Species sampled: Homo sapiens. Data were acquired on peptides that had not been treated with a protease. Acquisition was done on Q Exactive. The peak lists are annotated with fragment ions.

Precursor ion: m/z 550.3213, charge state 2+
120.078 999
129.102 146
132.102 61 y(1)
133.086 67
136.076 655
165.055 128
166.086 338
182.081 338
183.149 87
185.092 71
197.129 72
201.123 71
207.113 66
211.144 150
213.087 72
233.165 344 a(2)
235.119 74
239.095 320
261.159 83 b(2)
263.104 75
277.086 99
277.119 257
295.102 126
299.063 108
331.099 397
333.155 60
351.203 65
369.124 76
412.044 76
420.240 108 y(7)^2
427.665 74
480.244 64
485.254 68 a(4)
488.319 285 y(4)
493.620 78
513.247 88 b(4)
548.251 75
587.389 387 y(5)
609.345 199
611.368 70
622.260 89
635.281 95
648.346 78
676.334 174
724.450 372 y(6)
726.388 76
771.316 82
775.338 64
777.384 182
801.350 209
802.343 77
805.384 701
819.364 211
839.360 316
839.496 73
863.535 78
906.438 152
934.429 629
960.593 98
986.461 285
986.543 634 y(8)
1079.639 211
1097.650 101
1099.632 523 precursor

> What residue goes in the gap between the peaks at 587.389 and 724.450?
Observed 137.061, residue mass 137.059, matched to histidine (H).

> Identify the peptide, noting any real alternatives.
1) LFDHVTVRI (confidence 0.99)

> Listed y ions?
y1, y4, y5, y6, y7 and y8.

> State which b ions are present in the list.
b2 and b4.

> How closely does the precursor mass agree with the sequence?
The calculated value is m/z 550.3166, and the resulting error is +8.6 ppm.

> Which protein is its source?
DIS3-like exonuclease 1 (DIS3L, Q8TF46), residues 947 to 955.